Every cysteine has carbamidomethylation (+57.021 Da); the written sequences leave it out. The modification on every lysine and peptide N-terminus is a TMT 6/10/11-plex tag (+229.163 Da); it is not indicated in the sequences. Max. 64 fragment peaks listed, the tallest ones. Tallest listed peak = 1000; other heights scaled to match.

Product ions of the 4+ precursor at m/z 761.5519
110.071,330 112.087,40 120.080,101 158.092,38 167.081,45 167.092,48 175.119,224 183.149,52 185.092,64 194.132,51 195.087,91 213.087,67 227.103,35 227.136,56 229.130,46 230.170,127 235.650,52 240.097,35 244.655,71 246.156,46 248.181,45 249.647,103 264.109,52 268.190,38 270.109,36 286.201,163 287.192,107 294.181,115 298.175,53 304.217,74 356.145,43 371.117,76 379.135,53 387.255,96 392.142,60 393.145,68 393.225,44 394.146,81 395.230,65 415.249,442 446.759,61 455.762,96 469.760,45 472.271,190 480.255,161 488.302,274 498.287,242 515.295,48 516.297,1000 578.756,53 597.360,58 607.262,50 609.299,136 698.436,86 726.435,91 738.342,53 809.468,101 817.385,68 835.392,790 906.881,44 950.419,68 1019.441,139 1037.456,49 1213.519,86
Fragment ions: y1 (175.12), y2 (246.16), y3 (393.23), y4 (480.26), y5 (609.30), y6 (738.34), y7 (835.39), y8 (950.42), b1 (287.19), b2 (415.25), b3 (516.30), b5 (726.44), y1-NH3 (158.09), y2-NH3 (229.13), y7-H2O (817.39), y9-H3PO4 (1019.44), y10-H3PO4++ (578.76), y11-H3PO4 (1213.52), y11-H3PO4++ (607.26), b3-H2O (498.29), b6-H3PO4 (809.47), a2 (387.26), a3 (488.30), a5 (698.44), int(GH-CO) (167.09), int(DP-CO) (185.09), int(GH) (195.09), int(DP) (213.09), int(PE) (227.10), int(PEE) (356.15), immonium H (110.07), immonium R-NH3 (112.09), immonium F (120.08), cleaved tag (230.17)
What it could be: {"GQTPLT[Phospho]EGS[Phospho]EDLDGHS[Phospho]DPEESFAR": 0.95}
Modifications: phosphorylation on T6, phosphorylation on S9 and phosphorylation on S16
Formula: C114[13C]4H183N31[15N]O56P3
Monoisotopic mass: 3042.1773 Da
Precursor mass error: +0.4 ppm
Bond coverage: 12 of 23
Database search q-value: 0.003
Protein match: Reticulophagy regulator 3 (RETREG3, Q86VR2)
Location: 305-328
Residues the ladder does not order: P4-L5, T6-S16

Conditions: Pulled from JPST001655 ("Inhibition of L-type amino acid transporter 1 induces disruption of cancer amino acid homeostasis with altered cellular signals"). organism=Homo sapiens. Sample details: material: biliary tract cancer cells; strain: KKU-100; time: 15 min; extract: Fe(III)-IMAC phosphopeptide enrichment. Cleaved with trypsin. Source instrument: Q Exactive.